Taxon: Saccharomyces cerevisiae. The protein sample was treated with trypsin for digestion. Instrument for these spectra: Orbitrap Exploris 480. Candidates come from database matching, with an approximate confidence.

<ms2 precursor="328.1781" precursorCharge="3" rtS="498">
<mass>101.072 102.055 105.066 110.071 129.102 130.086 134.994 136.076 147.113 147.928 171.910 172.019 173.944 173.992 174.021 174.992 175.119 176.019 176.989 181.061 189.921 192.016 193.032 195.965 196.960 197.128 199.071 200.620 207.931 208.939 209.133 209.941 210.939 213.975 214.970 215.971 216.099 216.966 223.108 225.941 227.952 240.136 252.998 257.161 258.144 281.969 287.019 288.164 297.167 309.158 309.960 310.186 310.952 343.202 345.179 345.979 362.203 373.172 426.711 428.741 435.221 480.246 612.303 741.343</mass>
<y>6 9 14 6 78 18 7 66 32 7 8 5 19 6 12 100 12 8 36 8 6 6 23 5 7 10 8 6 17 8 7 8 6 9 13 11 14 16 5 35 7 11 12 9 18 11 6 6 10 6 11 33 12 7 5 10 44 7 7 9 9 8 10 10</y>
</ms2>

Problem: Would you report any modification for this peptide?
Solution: No.

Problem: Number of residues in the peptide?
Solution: Its length is 8 residues.

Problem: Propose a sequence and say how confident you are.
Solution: LKESYSQK [99%]

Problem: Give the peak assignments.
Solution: 129.102 is y1-H2O; 136.076 is immonium Y; 362.203 is y3; 147.113 is y1; 258.144 is y2-NH3; 130.086 is y1-NH3; 741.343 is y6; 612.303 is y5; 435.221 is y7++; 257.161 is y2-H2O; 102.055 is immonium E; 426.711 is y7-NH3++; 101.072 is immonium Q; 345.179 is y3-NH3

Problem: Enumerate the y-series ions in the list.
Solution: y1, y3, y5, y6 and y7.

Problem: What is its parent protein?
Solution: Cell division control protein 53 (CDC53, Q12018), residues 586 to 593.

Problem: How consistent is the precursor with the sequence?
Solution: The mass error is -0.7 ppm, as the calculated m/z is 328.1783.